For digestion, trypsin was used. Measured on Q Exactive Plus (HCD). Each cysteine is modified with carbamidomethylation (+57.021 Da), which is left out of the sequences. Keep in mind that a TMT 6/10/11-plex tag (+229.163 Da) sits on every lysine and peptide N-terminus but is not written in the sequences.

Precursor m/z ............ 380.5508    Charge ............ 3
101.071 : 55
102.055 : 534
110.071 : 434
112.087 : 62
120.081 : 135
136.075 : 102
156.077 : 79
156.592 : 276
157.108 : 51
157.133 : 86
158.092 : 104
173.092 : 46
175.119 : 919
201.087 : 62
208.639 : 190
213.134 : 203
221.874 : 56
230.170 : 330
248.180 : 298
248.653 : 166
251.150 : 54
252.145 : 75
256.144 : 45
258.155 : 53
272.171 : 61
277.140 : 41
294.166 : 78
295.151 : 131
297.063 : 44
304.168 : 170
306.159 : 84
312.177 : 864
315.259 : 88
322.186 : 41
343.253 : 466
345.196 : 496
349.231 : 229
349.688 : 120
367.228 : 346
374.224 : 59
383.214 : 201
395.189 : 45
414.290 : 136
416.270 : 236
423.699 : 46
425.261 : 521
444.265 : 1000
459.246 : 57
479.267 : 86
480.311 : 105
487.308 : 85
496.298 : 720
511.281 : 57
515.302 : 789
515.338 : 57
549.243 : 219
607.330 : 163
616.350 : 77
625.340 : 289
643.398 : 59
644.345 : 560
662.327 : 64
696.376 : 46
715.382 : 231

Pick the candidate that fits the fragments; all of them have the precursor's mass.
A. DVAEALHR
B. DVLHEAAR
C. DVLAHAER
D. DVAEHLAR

A, i.e. DVAEALHR.

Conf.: 0.99
Marked peaks:
  102.055 E immonium
  110.071 H immonium
  112.087 R-NH3 immonium
  156.592 y2++
  157.108 y1-H2O
  158.092 y1-NH3
  173.092 AE-CO internal
  175.119 y1
  201.087 AE internal
  213.134 y3++
  230.170 cleaved tag
  248.653 y4++
  251.150 LH internal
  294.166 y2-H2O
  295.151 y2-NH3
  304.168 y5-H2O++
  312.177 y2
  322.186 ALH internal
  345.196 b1
  416.270 a2
  425.261 y3
  444.265 b2
  479.267 y4-NH3
  487.308 a3
  496.298 y4
  515.302 b3
  607.330 y5-H2O
  616.350 a4
  625.340 y5
  644.345 b4
  696.376 y6
  715.382 b5